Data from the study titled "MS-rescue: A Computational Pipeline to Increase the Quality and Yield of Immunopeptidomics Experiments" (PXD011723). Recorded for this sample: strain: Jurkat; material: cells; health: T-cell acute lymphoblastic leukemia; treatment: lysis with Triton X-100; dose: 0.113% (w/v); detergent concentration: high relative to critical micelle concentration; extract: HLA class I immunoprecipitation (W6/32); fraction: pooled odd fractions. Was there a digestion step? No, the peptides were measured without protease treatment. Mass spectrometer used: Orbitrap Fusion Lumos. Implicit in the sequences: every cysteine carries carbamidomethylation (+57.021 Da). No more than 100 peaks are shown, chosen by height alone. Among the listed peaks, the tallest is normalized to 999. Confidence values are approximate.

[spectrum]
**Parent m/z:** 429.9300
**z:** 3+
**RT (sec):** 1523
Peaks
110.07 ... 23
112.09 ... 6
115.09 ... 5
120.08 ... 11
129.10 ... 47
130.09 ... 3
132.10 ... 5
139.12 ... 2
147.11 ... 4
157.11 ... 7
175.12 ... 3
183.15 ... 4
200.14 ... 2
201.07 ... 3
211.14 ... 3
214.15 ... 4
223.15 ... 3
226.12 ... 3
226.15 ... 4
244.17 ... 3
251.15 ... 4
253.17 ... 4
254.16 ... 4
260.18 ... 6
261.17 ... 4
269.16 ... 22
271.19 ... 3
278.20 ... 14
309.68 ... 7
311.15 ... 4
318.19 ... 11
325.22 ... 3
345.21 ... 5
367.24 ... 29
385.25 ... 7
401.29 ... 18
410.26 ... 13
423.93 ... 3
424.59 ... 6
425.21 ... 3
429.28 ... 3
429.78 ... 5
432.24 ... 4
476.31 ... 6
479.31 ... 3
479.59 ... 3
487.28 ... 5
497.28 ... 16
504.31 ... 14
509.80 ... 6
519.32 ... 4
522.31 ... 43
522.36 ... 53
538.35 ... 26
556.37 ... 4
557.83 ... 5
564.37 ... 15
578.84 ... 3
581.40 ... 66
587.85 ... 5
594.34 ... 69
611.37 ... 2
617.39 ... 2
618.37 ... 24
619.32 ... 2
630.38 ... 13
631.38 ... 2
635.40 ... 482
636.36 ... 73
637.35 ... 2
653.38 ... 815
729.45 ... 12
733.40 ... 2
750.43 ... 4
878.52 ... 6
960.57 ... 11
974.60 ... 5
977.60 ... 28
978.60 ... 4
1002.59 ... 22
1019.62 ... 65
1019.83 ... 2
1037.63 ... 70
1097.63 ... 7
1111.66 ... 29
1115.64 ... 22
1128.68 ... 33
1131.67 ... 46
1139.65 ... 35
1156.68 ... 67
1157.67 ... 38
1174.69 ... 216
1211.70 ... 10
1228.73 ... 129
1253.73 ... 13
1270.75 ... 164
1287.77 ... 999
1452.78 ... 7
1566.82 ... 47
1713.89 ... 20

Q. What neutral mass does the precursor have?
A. 1286.768 Da, from (m/z − 1.00728) × 3.

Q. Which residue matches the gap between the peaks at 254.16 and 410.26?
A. Delta = 156.10; match: arginine (R) (residue mass 156.10).

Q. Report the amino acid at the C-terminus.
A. Leucine or isoleucine, written L/I.

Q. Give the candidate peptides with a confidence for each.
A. RPRKDPLRHL [confident]

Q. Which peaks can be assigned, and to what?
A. 110.07 (immonium H), 112.09 (immonium R-NH3), 132.10 (y1), 183.15 (internal PL-CO), 211.14 (internal PL), 251.15 (y2-H2O), 254.16 (b2), 261.17 (b4-NH3^2), 269.16 (y2), 318.19 (b5-H2O^2), 367.24 (internal PLR), 410.26 (b3), 423.93 (parent-H2O^3), 497.28 (internal PRKD), 504.31 (internal PLRH), 538.35 (y4), 557.83 (y9-NH3^2), 578.84 (b9^2), 594.34 (internal PRKDP), 618.37 (y5-NH3), 635.40 (y5), 636.36 (b5-NH3), 653.38 (b5), 878.52 (y7), 1002.59 (b8-NH3), 1019.62 (b8), 1128.68 (a9), 1131.67 (y9), 1139.65 (b9-NH3), 1156.68 (b9), 1287.77 (parent)

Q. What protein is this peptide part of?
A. Zinc phosphodiesterase ELAC protein 2 (ELAC2, Q9BQ52), residues 31 to 40.

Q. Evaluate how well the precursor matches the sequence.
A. Compared with the calculated m/z (429.9301), the error amounts to -0.2 ppm.

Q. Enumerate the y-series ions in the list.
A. y1, y2, y4, y5, y7 and y9.

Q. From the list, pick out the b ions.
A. b2, b3, b5, b8 and b9.